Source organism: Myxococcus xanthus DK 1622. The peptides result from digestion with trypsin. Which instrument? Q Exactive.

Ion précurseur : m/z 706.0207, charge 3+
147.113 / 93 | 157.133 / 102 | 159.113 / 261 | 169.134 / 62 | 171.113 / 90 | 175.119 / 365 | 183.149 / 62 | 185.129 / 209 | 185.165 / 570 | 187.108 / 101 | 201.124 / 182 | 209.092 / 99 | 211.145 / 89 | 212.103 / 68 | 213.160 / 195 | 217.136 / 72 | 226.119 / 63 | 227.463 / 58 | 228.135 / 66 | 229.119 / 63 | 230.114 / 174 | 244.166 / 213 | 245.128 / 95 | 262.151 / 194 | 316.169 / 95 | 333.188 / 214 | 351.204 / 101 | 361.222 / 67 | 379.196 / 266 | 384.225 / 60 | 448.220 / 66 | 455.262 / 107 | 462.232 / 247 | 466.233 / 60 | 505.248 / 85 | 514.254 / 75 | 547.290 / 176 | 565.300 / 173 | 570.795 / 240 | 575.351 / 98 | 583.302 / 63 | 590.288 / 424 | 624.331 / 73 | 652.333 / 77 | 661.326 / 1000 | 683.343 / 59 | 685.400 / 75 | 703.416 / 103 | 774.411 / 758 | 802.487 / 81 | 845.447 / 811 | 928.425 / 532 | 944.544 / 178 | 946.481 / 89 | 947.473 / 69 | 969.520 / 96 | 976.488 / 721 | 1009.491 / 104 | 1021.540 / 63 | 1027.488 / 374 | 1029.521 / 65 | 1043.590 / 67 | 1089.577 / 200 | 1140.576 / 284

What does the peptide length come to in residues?
The peptide has 20 residues.

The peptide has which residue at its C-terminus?
R, that is, arginine.

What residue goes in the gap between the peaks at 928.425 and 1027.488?
The match is valine (V): gap 99.063, residue mass 99.068.

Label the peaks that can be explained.
mz,ion
175.12,y1
262.15,y2
333.19,y3
462.23,y4
590.29,y5
661.33,y6
774.41,y7
845.45,y8
976.49,y9
1089.58,y10
928.43,b9
1027.49,b10
1140.58,b11
209.09,b2-18
379.20,b4-18
466.23,b5-18
565.30,b6-18
652.33,b7-18
1009.49,b10-18
157.13,int AL-28
159.11,int VS-28
171.11,int AV
185.13,int AL
185.17,int VL-28
187.11,int VS
201.12,int EV-28
213.16,int VL
229.12,int EV
316.17,int LMA
384.23,int ALAQ

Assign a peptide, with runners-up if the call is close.
EPAVSVSEEVLMALAQEASR (confidence 90%)

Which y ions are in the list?
y1, y2, y3, y4, y5, y6, y7, y8, y9 and y10.

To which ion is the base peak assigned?
The ion observed at m/z 661.326 is y6. It represents the last 6 residues (AQEASR), charge 1+.